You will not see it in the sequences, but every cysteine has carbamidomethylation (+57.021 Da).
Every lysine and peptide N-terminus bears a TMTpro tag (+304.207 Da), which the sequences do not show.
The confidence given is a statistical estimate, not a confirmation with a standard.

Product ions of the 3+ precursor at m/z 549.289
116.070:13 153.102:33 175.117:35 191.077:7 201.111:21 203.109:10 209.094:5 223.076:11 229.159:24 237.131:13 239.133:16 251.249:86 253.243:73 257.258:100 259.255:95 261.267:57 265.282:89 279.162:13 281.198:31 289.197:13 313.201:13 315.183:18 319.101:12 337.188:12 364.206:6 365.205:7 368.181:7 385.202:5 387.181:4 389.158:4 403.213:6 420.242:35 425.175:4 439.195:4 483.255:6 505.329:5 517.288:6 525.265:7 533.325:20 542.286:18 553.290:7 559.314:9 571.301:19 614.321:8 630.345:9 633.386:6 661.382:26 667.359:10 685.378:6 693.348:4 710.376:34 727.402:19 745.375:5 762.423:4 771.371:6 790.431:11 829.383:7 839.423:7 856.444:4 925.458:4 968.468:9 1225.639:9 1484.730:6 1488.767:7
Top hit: DLQEEPAPMRR
Certainty: good
Modified residues: only the fixed ones
Calculated mass: 1644.8578 Da
Matched intensity: 22%
Backbone bonds with an ion: 8 of 10
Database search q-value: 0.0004
Protein: Leucine-rich PPR motif-containing protein, mitochondrial (Lrpprc, G3GV47)
Residues: 67-77
Measured neutral mass: 1644.845 Da
Order taken from the database: P8-R10
Annotation: 175.12 y1 | 364.21 y6²⁺ | 385.20 int(PMR) | 420.24 b1 | 505.33 a2 | 533.33 b2 | 542.29 y4-NH3 | 553.29 int(PAPMR) | 559.31 y4 | 630.35 y5 | 633.39 a3 | 661.38 b3 | 710.38 y6-NH3 | 727.40 y6 | 790.43 b4 | 839.42 y7-NH3 | 856.44 y7 | 968.47 y8-NH3

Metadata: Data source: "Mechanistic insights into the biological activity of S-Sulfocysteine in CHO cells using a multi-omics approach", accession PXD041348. The biological material was derived from Cricetulus griseus. Sample conditions: run type: fraction series; strain: CHO-K1 GS; material: cells; extract: tryptic peptides, high pH reversed-phase fraction; fraction: fraction 1. Protein digestion was performed with trypsin. Acquisition instrument: timsTOF Pro.